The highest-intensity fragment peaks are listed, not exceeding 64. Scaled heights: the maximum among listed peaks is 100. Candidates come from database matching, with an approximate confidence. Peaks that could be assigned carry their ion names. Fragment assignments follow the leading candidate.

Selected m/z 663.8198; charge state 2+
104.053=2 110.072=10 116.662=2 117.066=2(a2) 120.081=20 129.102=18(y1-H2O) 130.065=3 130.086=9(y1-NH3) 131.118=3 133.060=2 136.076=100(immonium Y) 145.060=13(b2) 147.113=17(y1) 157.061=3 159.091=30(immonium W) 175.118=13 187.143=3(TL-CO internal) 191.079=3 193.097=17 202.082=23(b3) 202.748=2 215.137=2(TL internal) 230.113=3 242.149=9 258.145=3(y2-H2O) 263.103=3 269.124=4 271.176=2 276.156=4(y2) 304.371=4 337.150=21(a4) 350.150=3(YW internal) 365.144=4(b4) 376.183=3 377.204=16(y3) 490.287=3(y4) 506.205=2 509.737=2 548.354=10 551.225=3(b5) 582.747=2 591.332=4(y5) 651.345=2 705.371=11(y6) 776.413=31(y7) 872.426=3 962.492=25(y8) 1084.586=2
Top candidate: SGGYWANTLTEK
Match confidence: secure
Formula: C59H87N15O20
Precursor mass error: -0.1 ppm
Bonds covered: 10 of 11
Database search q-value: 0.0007
From protein: VDE lipocalin domain-containing protein (PCOR1329_LOCUS35708, A0ABN9T5C2)
Observed mass: 1325.625 Da
Order taken from the database: S1-G2

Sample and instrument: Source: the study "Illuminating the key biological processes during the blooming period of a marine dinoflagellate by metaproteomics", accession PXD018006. Sample from Prorocentrum donghaiense. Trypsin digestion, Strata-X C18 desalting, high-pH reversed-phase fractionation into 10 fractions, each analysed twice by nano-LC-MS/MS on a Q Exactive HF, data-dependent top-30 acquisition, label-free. Sample conditions: material: cells (field phytoplankton); setting: coastal sea, dinoflagellate bloom area; extract: tryptic peptides, high-pH reversed-phase fraction. The proteins underwent trypsin digestion. The instrument in this experiment was Q Exactive HF; ions were fragmented by HCD.